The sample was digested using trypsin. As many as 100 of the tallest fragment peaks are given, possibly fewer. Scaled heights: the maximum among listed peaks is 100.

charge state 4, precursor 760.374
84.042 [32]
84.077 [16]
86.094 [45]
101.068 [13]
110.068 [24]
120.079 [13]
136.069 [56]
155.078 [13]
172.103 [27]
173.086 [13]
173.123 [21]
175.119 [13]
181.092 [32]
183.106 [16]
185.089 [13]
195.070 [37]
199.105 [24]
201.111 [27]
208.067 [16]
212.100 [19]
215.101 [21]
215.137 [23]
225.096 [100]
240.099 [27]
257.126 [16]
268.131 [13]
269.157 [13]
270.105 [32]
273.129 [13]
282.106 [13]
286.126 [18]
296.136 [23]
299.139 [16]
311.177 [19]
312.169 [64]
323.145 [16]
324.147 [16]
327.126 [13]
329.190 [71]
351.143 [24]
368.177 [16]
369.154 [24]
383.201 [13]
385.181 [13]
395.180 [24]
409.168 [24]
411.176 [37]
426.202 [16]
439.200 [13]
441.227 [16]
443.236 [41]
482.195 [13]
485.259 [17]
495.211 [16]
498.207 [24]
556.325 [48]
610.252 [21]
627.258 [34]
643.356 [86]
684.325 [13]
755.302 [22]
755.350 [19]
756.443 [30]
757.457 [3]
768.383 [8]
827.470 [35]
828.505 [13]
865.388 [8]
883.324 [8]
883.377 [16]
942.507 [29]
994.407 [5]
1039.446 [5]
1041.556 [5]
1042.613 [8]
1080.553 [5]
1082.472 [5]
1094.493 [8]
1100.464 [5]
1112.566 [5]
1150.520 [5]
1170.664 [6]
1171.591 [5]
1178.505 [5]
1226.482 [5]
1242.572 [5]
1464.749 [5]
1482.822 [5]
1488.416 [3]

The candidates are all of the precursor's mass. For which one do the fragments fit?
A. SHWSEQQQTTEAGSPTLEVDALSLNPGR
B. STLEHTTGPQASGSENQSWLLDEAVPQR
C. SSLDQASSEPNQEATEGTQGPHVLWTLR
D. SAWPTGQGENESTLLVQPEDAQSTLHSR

The peptide is SHWSEQQQTTEAGSPTLEVDALSLNPGR (A).

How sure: high, 99%
Marked peaks:
- imm(E-H2O), 84.042
- imm(L/I), 86.094
- imm(Q), 101.068
- PG internal, 155.078
- y1, 175.119
- SP internal, 185.089
- PT internal, 199.105
- NP internal, 212.100
- VD internal, 215.101
- TL internal, 215.137
- b2, 225.096
- QQ internal, 257.126
- y3-H2O, 311.177
- y3-NH3, 312.169
- HW internal, 324.147
- y3, 329.190
- b6-H2O++, 369.154
- QQQ internal, 385.181
- b3, 411.176
- y4-NH3, 426.202
- PTLE internal, 441.227
- y4, 443.236
- b4, 498.207
- y5, 556.325
- b5, 627.258
- y6, 643.356
- b6, 755.302
- y7, 756.443
- y7 isotope, 757.457
- y8, 827.470
- b7-H2O, 865.388
- b7, 883.377
- y9, 942.507
- b8-NH3, 994.407
- y10, 1041.556
- b9-H2O, 1094.493
- y14-NH3, 1464.749